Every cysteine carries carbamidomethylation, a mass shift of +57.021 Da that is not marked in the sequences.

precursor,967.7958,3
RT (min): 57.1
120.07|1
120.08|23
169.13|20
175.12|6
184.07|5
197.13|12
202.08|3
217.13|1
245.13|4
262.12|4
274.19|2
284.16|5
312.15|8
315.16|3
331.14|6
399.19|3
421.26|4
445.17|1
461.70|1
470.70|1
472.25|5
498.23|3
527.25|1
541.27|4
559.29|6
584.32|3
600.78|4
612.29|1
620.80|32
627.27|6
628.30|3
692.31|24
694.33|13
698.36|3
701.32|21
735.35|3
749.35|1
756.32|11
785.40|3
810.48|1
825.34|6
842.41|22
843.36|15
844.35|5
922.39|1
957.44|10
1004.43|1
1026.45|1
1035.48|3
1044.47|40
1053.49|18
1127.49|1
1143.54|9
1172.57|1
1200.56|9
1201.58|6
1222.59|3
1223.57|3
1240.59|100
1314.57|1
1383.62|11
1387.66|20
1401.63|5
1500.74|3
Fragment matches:
ion	m/z
y1	175.12
y2	274.19
y3	421.26
y4	584.32
y5	698.36
y6	785.40
y7	842.41
y8	957.44
y9	1044.47
y10	1143.54
y11	1240.59
y11^2	620.80
y12	1387.66
y12^2	694.33
y13	1500.74
b2	197.13
b3	312.15
b4	498.23
b5	627.27
b6	756.32
b7	843.36
b9	1053.49
b10	1200.56
b12	1401.63
y8-NH3^2	470.70
y9-H2O	1026.45
y11-H2O	1222.59
y11-NH3	1223.57
y11-NH3^2	612.29
b7-H2O	825.34
b8-H2O	922.39
b9-H2O	1035.48
b12-H2O	1383.62
a2	169.13
a3	284.16
int NS-H2O	184.07
int NS	202.08
int FP-CO	217.13
int FP	245.13
int FN	262.12
int NSL	315.16
int PVSD	399.19
int WEE	445.17
int PLFN	472.25
int PLFNS	559.29
imm. F	120.08
Candidate: PVDWEESPLFNSLFPVSDGSNYFVR, very strong, 99%
Chemical formula: C135H189N31O41
Mass error: -0.1 ppm
Bonds covered: 21 of 24
Residues whose order the peaks leave open: P1-V2, P8-L9, N11-S12

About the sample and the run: Sampled organism(s): Homo sapiens. Proteins were subjected to digestion with trypsin. Which fragmentation method? HCD.